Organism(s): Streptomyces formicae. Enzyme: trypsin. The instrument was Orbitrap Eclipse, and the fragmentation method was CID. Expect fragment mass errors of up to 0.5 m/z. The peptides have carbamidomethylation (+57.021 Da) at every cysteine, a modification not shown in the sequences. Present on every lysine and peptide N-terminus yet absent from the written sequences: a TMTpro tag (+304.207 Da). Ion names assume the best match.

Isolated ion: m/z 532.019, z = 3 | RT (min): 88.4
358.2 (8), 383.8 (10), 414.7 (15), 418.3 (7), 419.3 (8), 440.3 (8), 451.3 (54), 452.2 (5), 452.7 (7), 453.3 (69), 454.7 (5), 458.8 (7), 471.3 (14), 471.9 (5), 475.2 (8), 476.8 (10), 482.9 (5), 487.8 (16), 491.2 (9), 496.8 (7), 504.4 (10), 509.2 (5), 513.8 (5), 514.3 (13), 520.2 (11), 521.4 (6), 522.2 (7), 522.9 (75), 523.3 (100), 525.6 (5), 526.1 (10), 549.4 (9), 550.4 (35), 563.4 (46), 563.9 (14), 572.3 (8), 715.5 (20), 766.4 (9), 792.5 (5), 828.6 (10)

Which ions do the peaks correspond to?
- 522.9: b7++
- 451.3: y1+
- 563.4: b8-H2O++
- 550.4: y2+
- 715.5: b4+
- 414.7: b5++
- 828.6: b5+
- 383.8: y4++
- 526.1: precursor-H2O+++
- 766.4: y4+
- 358.2: b4++
- 440.3: y5++
- 572.3: b8++
- 418.3: b1+
- 452.2: y1+ 13C

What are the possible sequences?
IILALDTVK - firm

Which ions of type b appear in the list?
b1, b4, b5, b7 and b8.

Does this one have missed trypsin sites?
No.

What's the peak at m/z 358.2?
m/z 358.2 represents b4++, namely the first 4 residues (IILA), charge 2+.

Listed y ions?
y1, y2, y4 and y5.